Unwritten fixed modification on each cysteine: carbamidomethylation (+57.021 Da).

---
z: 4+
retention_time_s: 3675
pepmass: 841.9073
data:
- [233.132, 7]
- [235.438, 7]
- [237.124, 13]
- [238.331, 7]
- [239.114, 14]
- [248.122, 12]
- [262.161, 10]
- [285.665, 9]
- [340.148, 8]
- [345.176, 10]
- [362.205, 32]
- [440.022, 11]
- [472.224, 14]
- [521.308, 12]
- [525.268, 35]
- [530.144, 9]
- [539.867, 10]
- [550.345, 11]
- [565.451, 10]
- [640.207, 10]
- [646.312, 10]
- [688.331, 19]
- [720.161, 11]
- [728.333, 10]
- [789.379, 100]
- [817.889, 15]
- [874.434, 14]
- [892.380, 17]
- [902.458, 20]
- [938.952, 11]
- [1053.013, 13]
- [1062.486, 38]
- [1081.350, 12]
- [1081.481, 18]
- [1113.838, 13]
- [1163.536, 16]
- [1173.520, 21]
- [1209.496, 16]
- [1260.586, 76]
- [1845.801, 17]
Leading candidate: KKDFETAITHYDNAIELDPTCITYYTNK
Estimated confidence: fairly high
Modified residues: only the fixed ones
Formula: C150H226N36O50S
Calculated monoisotopic mass: 3363.5969 Da
Error: +0.9 ppm
Bond coverage: 11 of 27
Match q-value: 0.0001
Measured neutral mass: 3363.600 Da
Identified fragments: 239.114 = internal-TH; 345.176 = y3-17; 362.205 = y3; 472.224 = internal-PTCI; 525.268 = y4; 688.331 = y5; 789.379 = y6; 817.889 = b14^2+; 874.434 = b15^2+; 902.458 = y7; 938.952 = b16^2+; 1053.013 = b18^2+; 1062.486 = y8; 1163.536 = y9; 1260.586 = y10

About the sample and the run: The sample was prepared from Schistosoma mansoni. Conditions of this sample: material: esophageal fragment; time: adult, 45 days after mouse infection. enzyme=trypsin.